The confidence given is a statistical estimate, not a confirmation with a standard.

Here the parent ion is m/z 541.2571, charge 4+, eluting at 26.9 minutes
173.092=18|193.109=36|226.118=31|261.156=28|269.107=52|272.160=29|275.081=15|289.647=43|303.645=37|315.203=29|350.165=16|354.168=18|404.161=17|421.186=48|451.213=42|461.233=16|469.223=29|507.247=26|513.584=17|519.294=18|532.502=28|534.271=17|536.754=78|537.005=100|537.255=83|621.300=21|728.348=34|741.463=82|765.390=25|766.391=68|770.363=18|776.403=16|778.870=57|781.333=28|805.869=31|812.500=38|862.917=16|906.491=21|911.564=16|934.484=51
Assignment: HMVTHTGVRAYQC(cam)SIC(cam)NK
Probability correct: 99%
Modified residues: carbamidomethylation on C13 and carbamidomethylation on C16 | Mass error: +0.6 ppm | Protein match: Zinc finger and BTB domain-containing protein 20 (ZBTB20, Q9HC78) | Organism: Homo sapiens | Measured neutral mass: 2160.999 Da
Fragment assignments:
537.005,parent-NH3(4+)
537.255,parent-NH3(4+) iso1
536.754,parent-H2O(4+)
778.870,y13(2+)
269.107,b2
421.186,y3
451.213,b4-H2O
303.645,b5(2+)
728.348,y12(2+)
805.869,b14-H2O(2+)
469.223,b4
261.156,y2
781.333,y6
621.300,y5
770.363,y13-NH3(2+)
354.168,b6(2+)
404.161,y3-NH3
534.271,y4
350.165,b3-H2O
461.233,b12(3+)
275.081,internal C(cam)N

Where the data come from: Species sampled: Homo sapiens. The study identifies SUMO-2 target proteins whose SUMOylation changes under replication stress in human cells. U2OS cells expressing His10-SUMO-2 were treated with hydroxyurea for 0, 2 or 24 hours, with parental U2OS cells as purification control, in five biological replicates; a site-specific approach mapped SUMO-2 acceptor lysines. Conditions of this sample: strain: U2OS; treatment: hydroxyurea; time: 24 h; extract: His10-SUMO-2 conjugate purification (denaturing). Proteins were digested with trypsin. Spectra were acquired by HCD fragmentation.